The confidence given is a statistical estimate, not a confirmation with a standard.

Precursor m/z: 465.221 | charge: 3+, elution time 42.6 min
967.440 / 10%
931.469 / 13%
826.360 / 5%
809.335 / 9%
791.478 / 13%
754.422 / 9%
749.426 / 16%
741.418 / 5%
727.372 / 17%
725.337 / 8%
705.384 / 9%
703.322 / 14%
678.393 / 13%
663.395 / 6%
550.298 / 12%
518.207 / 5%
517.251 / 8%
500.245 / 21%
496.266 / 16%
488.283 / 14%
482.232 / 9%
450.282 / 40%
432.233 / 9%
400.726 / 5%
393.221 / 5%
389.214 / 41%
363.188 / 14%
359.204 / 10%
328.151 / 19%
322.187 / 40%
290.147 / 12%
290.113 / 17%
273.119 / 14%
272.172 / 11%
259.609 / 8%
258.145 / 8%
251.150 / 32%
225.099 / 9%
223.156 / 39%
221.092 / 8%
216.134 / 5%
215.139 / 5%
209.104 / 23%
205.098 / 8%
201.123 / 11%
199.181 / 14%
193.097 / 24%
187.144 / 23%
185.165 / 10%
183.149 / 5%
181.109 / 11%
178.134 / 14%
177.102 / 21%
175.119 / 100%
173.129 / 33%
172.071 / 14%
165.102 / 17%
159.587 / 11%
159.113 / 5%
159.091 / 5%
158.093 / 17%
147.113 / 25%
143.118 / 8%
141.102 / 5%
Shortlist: {"GANGYGFNLHSEK": "probable"}
Chemical formula: C61H88N18O20
Theoretical neutral mass: 1392.6422 Da
Bonds covered: 5 of 12
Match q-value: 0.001
From protein: Na(+)/H(+) exchange regulatory cofactor NHE-RF (NHERF1, F7C1X7)
Location: 188-200
Taxon: Equus caballus
Order not fixed by the main ion series: G1-Y5, G6-F7, N8-L9, S11-E12
Peak identities: y1 at 147.113 | b3-H2O at 225.099 | y2-H2O at 258.145 | y3 at 363.188 | y4-H2O at 482.232 | y4 at 500.245 | y6 at 727.372 | y8 at 931.469

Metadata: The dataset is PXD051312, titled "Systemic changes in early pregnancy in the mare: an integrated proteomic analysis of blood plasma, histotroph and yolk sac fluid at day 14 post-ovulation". The material is from Equus caballus. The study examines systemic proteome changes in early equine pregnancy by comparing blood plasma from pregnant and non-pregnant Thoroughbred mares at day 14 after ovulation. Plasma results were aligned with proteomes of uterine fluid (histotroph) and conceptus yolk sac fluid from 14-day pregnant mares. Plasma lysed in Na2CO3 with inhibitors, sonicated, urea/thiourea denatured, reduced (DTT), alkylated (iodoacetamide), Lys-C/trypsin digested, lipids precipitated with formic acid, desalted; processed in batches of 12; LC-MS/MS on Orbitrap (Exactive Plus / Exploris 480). The protein sample was treated with trypsin for digestion. The data were collected using HCD fragmentation.